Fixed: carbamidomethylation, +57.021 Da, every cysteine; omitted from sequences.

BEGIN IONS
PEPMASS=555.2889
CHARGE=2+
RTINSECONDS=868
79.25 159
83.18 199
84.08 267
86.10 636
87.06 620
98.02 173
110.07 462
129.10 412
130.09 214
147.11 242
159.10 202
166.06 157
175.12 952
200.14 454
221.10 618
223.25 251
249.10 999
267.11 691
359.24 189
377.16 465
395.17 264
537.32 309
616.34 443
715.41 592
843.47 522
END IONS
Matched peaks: 175.12 [y1] | 359.24 [y3] | 616.34 [y5] | 715.41 [y6] | 843.47 [y7] | 267.11 [b2] | 395.17 [b3] | 249.10 [b2-H2O] | 377.16 [b3-H2O] | 86.10 [imm L/I] | 110.07 [imm H]
Leading candidate: EHQVQEALR, 99%
Molecular formula: C46H76N16O16
Calculated monoisotopic mass: 1108.5625 Da
Share of listed intensity explained: 59%
Bonds covered: 5 of 8
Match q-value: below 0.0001
Order not shown by the fragments: E1-H2, Q5-E6, A7-L8

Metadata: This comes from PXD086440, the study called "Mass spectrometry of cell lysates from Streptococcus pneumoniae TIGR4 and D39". The study's record names Streptococcus pneumoniae TIGR4 and Streptococcus pneumoniae D39. Cell lysates of Streptococcus pneumoniae strains TIGR4, a TIGR4 prp deletion mutant and D39 were fractionated by size-exclusion chromatography to identify an unknown protease. Protein bands from SDS-PAGE of the collected fractions were excised and identified by LC-MS/MS. Sample conditions: strain: TIGR4; genotype: wild type; material: cell lysate; extract: size-exclusion fractions 4-5, >10 kDa, SDS-PAGE band. Proteins were subjected to digestion with trypsin. Note that the instrument was Q Exactive HF.